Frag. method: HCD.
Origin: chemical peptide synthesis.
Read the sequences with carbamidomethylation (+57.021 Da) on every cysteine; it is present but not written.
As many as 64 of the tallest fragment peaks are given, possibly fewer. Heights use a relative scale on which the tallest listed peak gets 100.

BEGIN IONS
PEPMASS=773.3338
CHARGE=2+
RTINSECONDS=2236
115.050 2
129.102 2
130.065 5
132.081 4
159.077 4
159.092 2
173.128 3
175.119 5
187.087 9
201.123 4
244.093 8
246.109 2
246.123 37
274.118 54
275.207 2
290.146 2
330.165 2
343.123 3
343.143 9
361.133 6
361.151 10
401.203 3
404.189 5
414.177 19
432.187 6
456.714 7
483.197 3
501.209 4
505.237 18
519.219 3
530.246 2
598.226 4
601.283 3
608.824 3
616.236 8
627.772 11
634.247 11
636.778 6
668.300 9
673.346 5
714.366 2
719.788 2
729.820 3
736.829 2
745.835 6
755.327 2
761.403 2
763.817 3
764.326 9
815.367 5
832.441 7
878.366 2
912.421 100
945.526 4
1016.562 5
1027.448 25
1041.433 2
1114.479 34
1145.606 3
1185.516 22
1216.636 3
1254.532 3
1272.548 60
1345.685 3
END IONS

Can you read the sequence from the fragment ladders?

The 2+ precursor ion, m/z 773.3338, has neutral mass 1544.653 Da.

y ladder (C-terminus first), start = water + proton (19.018):
y1 175.119: +156.101 = R
y2 290.146: +115.027 = D
y3 404.189: +114.043 = N
y4 505.237: +101.048 = T
y5 668.300: +163.063 = Y
y6 815.367: +147.067 = F
y7 912.421: +97.054 = P
y8 1027.448: +115.027 = D
y9 1114.479: +87.031 = S
y10 1185.516: +71.037 = A
y11 1272.548: +87.032 = S
Last y -> MH+ (whole peptide): 273.11 = a gap that could be C(+57.02) + L/I, or S + W

In the b series, reading runs from the N-terminus and begins at a proton (1.007):
b2 274.118: +273.111 = a gap that could be C(+57.02) + L/I, or S + W
b3 361.151: +87.033 = S
b4 432.187: +71.036 = A
b5 519.219: +87.032 = S
b6 634.247: +115.028 = D
b8 878.366: +244.119 = a gap that could be F + P, or L/I + M
b9 1041.433: +163.067 = Y

Sequence with mass gaps: (273.111 Da)SASDPFYTNDR.

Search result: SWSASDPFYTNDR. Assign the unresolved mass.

SW accounts for the 273.111 gap (calc. 273.111).
Calculated mass 1544.653 Da; observed 1544.653 Da.

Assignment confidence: almost certain
Annotated peaks:
159.077	int(SA)
159.092	imm W
175.119	y1
246.109	int(SAS)
246.123	a2
274.118	b2
290.146	y2
343.143	b3-H2O
361.133	int(SASD)
361.151	b3
404.189	y3
414.177	b4-H2O
432.187	b4
456.714	y7²⁺
501.209	b5-H2O
505.237	y4
519.219	b5
616.236	b6-H2O
627.772	y11-H2O²⁺
634.247	b6
636.778	y11²⁺
668.300	y5
729.820	y12²⁺
764.326	precursor-H2O²⁺
815.367	y6
878.366	b8
912.421	y7
1027.448	y8
1041.433	b9
1114.479	y9
1185.516	y10
1254.532	y11-H2O
1272.548	y11